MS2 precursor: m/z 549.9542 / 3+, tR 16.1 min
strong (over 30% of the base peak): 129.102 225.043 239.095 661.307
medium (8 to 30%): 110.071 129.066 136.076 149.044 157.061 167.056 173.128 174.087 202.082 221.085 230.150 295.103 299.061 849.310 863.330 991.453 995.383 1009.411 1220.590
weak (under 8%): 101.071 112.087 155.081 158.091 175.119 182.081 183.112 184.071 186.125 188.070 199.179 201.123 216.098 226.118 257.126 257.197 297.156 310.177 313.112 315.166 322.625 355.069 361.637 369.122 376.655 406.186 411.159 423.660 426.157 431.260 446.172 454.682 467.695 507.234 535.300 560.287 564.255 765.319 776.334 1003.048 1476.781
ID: NSLITKSKDPGTC[Carbamidomethyl]AR
Confidence in the match: 99%
Competing matches: none
Formula: C67H118N22O24S; Calculated monoisotopic mass: 1646.8410 Da; Precursor mass error: -0.1 ppm; Share of listed intensity explained: 28%; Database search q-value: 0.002; Protein: Putative 2C-like protein phosphatase (PA4673.14, C6JW52); Location: 228-242; Protein's organism: Pseudomonas aeruginosa; Residues whose order the peaks leave open: N1-S2, I4-T5, S7-K8, C13-A14
Assigned peaks: {"175.119": "y1", "406.186": "y3", "507.234": "y4", "564.255": "y5", "661.307": "y6", "776.334": "y7", "991.453": "y9", "560.287": "y10^2", "202.082": "b2", "315.166": "b3", "158.091": "y1-NH3", "184.071": "b2-H2O", "297.156": "b3-H2O", "174.087": "a2", "112.087": "immonium R-NH3"}

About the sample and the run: The sample comes from Pseudomonas aeruginosa PAO1. The sample: strain: MPAO1; extract: in-gel protease digest. Enzymatic digestion was performed using chymotrypsin. MS instrument: Q Exactive HF.